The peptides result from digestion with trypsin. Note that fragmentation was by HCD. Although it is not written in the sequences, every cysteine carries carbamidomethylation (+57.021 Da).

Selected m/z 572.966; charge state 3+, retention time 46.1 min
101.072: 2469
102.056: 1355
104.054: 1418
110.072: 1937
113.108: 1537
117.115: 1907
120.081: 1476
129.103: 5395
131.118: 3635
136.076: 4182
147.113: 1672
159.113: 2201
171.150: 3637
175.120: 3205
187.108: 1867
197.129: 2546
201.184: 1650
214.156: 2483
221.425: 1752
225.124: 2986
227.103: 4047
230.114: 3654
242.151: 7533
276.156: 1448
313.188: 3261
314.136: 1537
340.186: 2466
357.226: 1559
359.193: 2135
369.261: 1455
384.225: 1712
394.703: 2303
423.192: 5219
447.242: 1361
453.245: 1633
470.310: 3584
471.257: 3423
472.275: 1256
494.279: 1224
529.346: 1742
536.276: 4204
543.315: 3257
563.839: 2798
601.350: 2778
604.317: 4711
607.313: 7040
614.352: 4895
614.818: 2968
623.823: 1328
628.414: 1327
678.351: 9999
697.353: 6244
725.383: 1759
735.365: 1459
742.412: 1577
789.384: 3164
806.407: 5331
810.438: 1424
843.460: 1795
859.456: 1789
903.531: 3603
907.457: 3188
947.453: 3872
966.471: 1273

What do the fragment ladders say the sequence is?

Given a precursor m/z of 572.966 and a charge of 3+, the neutral mass equals 1715.876 Da.

Series: y; read from: C-terminus; start: water plus a proton (19.018):
y1 147.113: +128.095 = K
y2 276.156: +129.043 = E
y3 423.192: +147.036 = M(+15.99)
y4 536.276: +113.084 = L/I
y5 607.313: +71.037 = A
y6 678.351: +71.038 = A
y7 806.407: +128.056 = Q
y8 907.457: +101.050 = T
MH+ exceeds the last y ion by 809.43, corresponding to a gap, left open

b ladder, starting at 1.007 for a proton, read from the N-terminus:
b2 242.151: +241.144 = possibly L/I + Q
b3 313.188: +71.037 = A
b4 384.225: +71.037 = A
b5 471.257: +87.032 = S
b7 697.353: +226.096 = possibly E + P
b8 810.438: +113.085 = L/I

Result: [241.144 Da]AAS[226.096 Da]LTQAALM(+15.99)EK, incomplete where a mass is shown. L = Leu or Ile.

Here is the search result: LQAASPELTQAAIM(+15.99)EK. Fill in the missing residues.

- LQ: calculated 241.143, observed 241.144
- PE: calculated 226.095, observed 226.096
Whole peptide: calculated 1715.876 Da, measured 1715.876.

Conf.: very high, 99%
Peak identities:
101.07	immonium Q
102.06	immonium E
104.05	immonium M
129.10	y1-H2O+
147.11	y1+
214.16	a2+
225.12	b2-NH3+
227.10	int PE
230.11	int TQ
242.15	b2+
276.16	y2+
313.19	b3+
314.14	int SPE
340.19	int PEL
359.19	y3-CH4SO+
384.23	b4+
394.70	y7-H2O++
423.19	y3+
453.25	b5-H2O+
471.26	b5+
472.28	y4-CH4SO+
536.28	y4+
543.32	y5-CH4SO+
607.31	y5+
614.35	y6-CH4SO+
614.82	y11-H2O++
623.82	y11++
678.35	y6+
697.35	b7+
742.41	y7-CH4SO+
789.38	y7-NH3+
806.41	y7+
810.44	b8+
843.46	y8-CH4SO+
907.46	y8+